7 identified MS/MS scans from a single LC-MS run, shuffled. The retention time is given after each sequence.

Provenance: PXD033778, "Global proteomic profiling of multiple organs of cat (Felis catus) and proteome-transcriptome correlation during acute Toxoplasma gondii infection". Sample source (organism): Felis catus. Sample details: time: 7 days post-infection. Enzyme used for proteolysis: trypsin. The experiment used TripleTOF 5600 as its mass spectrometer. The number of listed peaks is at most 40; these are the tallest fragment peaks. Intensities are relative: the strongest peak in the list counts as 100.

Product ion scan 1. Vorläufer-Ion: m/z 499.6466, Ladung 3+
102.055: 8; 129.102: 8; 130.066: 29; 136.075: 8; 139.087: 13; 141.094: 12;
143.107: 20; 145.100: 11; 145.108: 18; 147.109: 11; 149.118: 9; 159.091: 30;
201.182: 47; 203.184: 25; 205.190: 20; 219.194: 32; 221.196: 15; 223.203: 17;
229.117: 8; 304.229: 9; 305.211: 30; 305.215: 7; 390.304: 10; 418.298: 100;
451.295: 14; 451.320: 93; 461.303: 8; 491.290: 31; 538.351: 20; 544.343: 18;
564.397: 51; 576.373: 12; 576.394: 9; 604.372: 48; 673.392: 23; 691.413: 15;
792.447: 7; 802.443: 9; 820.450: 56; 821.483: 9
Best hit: [iTRAQ8plex]-LWSEILK[iTRAQ8plex]
Probability correct: 99%
Labelled peaks: 102.055 -> E immonium, 159.091 -> W immonium, 305.211 -> tag ion, 390.304 -> a1, 418.298 -> b1, 451.320 -> y1, 564.397 -> y2, 576.373 -> a2, 604.372 -> b2, 673.392 -> b3-H2O, 691.413 -> b3, 802.443 -> b4-H2O, 820.450 -> b4
Retention time: 37.4 min

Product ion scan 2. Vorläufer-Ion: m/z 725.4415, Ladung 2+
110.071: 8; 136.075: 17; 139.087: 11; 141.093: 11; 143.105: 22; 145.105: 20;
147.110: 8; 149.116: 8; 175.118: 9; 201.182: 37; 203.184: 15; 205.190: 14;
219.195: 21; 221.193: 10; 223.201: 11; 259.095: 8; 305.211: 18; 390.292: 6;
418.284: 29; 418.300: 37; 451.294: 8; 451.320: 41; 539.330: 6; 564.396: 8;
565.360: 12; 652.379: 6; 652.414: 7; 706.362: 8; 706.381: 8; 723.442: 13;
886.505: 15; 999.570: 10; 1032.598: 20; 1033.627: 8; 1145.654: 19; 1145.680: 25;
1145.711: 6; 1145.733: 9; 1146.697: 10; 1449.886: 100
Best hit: [iTRAQ8plex]-IFSAYIK[iTRAQ8plex]
Probability correct: 90%
Labelled peaks: 136.075 -> Y immonium, 305.211 -> tag ion, 418.300 -> b1, 451.320 -> y1, 564.396 -> y2, 565.360 -> b2, 723.442 -> b4, 886.505 -> b5, 999.570 -> b6, 1032.598 -> y6, 1449.886 -> precursor
Retention time: 33.7 min

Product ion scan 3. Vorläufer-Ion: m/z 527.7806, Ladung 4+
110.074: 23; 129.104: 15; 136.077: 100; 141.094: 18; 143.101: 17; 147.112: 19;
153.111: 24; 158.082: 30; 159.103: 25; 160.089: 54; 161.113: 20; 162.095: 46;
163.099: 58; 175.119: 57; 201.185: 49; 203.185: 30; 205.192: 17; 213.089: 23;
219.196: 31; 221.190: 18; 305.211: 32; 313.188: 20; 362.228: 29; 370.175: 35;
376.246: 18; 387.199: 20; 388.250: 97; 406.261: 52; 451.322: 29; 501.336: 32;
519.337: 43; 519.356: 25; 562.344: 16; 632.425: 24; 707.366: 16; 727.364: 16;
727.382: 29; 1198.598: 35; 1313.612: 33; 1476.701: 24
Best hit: [iTRAQ8plex]-TIIYDNSNRPSGVPDR
Probability correct: 99%
Labelled peaks: 136.077 -> Y immonium, 175.119 -> y1, 305.211 -> tag ion, 370.175 -> y3-NH3, 387.199 -> y3, 406.261 -> b1, 501.336 -> b2-H2O, 519.337 -> b2, 632.425 -> b3, 727.382 -> y7, 1198.598 -> y11, 1313.612 -> y12, 1476.701 -> y13
Retention time: 21.9 min

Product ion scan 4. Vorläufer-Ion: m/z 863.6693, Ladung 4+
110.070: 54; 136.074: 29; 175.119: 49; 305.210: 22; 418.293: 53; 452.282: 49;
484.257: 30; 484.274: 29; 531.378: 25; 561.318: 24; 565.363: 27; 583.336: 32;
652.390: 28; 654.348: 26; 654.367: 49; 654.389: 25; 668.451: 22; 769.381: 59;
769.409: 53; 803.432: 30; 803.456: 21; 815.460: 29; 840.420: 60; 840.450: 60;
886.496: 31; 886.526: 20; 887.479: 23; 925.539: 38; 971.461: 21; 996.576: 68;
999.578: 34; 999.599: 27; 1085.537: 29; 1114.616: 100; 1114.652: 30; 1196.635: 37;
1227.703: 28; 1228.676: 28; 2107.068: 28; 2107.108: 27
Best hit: [iTRAQ8plex]-FLSYALIDPTHEGTAEGMENMADAVTHAR
Probability correct: 98%
Labelled peaks: 110.070 -> H immonium, 136.074 -> Y immonium, 175.119 -> y1, 305.210 -> tag ion, 452.282 -> b1, 484.257 -> y4, 565.363 -> b2, 583.336 -> y5, 652.390 -> b3, 654.367 -> y6, 769.381 -> y7, 815.460 -> b4, 840.420 -> y8, 886.496 -> b5, 971.461 -> y9, 999.578 -> b6, 1085.537 -> y10, 1227.703 -> b8, 2107.068 -> b17
Retention time: 40.2 min

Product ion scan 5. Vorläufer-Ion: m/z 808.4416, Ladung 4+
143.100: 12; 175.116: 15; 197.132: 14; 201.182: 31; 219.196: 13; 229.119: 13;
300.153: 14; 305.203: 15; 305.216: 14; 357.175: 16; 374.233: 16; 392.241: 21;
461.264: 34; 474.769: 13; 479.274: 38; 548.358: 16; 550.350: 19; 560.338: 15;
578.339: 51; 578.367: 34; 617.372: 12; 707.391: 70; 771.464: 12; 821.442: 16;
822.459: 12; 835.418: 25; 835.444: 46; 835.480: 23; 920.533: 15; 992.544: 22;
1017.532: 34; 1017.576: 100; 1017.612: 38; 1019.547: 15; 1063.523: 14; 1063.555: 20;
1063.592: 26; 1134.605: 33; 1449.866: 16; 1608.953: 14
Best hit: [iTRAQ8plex]-SSVEQLDALFNDASK[iTRAQ8plex]PVGFLLSER
Probability correct: 99%
Labelled peaks: 175.116 -> y1, 229.119 -> internal VE, 300.153 -> internal LDA, 357.175 -> internal VEQ, 392.241 -> b1, 461.264 -> b2-H2O, 479.274 -> b2, 550.350 -> a3, 560.338 -> b3-H2O, 578.339 -> b3, 617.372 -> y5, 707.391 -> b4, 821.442 -> y7, 835.444 -> b5, 920.533 -> y8, 992.544 -> y15++, 1017.576 -> y9, 1063.555 -> b7, 1134.605 -> b8, 1449.866 -> y10
Retention time: 45.5 min

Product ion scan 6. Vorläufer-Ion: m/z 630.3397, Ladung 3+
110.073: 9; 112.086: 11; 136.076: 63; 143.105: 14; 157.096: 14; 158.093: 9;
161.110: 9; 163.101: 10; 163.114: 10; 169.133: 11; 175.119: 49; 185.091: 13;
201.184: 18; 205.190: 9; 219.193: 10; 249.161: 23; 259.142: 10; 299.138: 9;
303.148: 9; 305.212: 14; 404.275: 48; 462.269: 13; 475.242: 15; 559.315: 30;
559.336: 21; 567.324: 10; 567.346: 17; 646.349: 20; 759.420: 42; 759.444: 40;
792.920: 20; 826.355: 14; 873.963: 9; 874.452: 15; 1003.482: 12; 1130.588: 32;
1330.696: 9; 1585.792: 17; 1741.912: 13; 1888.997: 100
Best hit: [iTRAQ8plex]-VYYREDLSPSVTR
Probability correct: 99%
Labelled peaks: 112.086 -> R-NH3 immonium, 136.076 -> Y immonium, 157.096 -> internal SP-CO, 158.093 -> y1-NH3, 175.119 -> y1, 185.091 -> internal SP, 259.142 -> y2-NH3, 305.212 -> tag ion, 404.275 -> b1, 462.269 -> y4, 559.315 -> y5, 567.346 -> b2, 646.349 -> y6, 759.444 -> y7, 874.452 -> y8, 1130.588 -> b6, 1330.696 -> b8, 1888.997 -> precursor
Retention time: 23.4 min

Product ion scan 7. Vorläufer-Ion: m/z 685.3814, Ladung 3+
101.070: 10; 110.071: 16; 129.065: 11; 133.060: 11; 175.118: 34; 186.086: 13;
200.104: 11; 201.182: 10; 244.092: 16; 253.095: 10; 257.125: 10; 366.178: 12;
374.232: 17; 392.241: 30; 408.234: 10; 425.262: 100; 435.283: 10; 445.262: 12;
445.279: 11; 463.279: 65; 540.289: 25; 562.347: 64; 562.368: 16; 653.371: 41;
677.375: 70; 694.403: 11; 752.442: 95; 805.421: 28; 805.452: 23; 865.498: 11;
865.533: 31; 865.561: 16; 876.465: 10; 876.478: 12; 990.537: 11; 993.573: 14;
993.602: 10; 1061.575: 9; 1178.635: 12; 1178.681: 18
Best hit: [iTRAQ8plex]-SAVDQAGGAQIVIDHLR
Probability correct: 99%
Labelled peaks: 101.070 -> Q immonium, 110.071 -> H immonium, 129.065 -> internal AG, 175.118 -> y1, 186.086 -> internal AGG, 200.104 -> internal QA, 244.092 -> internal DQ, 257.125 -> internal QAG, 366.178 -> internal IDH, 392.241 -> b1, 408.234 -> y3-NH3, 425.262 -> y3, 435.283 -> a2, 445.279 -> b2-H2O, 463.279 -> b2, 540.289 -> y4, 562.347 -> b3, 653.371 -> y5, 677.375 -> b4, 752.442 -> y6, 805.421 -> b5, 865.533 -> y7, 876.478 -> b6, 993.573 -> y8, 1178.681 -> y11
Retention time: 29.0 min